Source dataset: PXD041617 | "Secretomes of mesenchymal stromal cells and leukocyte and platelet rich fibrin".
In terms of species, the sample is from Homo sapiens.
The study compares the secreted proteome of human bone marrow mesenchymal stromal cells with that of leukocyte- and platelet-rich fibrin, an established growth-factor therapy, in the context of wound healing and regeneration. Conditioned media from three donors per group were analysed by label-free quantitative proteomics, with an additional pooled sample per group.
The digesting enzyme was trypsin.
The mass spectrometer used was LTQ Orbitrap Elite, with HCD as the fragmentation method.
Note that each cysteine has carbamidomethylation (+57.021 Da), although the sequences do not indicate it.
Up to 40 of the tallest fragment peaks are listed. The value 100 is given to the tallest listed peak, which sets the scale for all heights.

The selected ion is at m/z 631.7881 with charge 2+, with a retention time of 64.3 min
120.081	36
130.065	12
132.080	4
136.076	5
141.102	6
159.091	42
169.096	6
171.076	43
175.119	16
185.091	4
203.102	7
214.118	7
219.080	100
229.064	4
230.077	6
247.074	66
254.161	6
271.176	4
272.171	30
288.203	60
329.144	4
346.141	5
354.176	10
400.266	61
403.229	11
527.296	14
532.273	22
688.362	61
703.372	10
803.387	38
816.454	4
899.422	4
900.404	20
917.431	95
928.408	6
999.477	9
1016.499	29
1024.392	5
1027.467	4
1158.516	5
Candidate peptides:
* DMVNDGVEDLR (prob. 99%)
Precursor mass error: +0.6 ppm | Share of listed intensity explained: 64% | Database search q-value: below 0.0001 | Taxon: Homo sapiens | Observed mass: 1261.562 Da | Order taken from the database: D1-M2, G6-V7
Peak annotations: a(2) at 219.08; y(8) at 917.43; b(2) at 247.07; y(6) at 688.36; y(2) at 288.20; y(7) at 803.39; y(9) at 1016.50; y(4) at 532.27; y(8)-NH3 at 900.40; y(1) at 175.12; y(3) at 403.23; y(9)-NH3 at 999.48; internal VN at 214.12; internal ND at 230.08; b(3) at 346.14; internal VND at 329.14; b(2)-H2O at 229.06; y(2)-NH3 at 271.18; y(8)-H2O at 899.42